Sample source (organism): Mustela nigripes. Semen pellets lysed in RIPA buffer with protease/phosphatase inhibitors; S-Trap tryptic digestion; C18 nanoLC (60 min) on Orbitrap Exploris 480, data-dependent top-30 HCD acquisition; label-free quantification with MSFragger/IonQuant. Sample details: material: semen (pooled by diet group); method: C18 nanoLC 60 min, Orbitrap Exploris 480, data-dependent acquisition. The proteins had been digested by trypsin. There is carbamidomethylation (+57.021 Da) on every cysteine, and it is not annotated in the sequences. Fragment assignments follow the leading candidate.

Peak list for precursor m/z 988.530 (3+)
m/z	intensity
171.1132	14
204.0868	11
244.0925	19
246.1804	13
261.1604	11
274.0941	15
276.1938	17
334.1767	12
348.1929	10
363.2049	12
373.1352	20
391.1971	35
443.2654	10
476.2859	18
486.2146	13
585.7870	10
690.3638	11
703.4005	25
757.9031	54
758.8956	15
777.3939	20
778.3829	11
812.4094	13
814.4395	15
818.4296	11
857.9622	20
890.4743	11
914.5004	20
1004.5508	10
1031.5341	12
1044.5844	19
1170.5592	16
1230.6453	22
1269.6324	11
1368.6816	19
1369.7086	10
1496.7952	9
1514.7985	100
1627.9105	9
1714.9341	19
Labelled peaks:
y2: 246.18
y7: 703.40
y8: 818.43
y10: 1031.53
y14: 1514.80
y14++: 757.90
y15: 1627.91
y15++: 814.44
y16: 1714.93
y16++: 857.96
y17++: 914.50
y19++: 1044.58
y22++: 1230.65
b2: 171.11
b3: 334.18
b4: 391.20
y14-H2O: 1496.80
a4: 363.20
int NE: 244.09
int IF: 261.16
int FLS: 348.19
int NEE: 373.14
First choice: GLYGINEEIFLSIPCILGRN[+0.9840]GVSDVVK, probability 90%
PTMs: deamidation on N20; Molecular formula: C133H215N33O41S; Monoisotopic mass: 2962.5474 Da; Intensity explained: 67%; Cleavages seen: 13 of 26; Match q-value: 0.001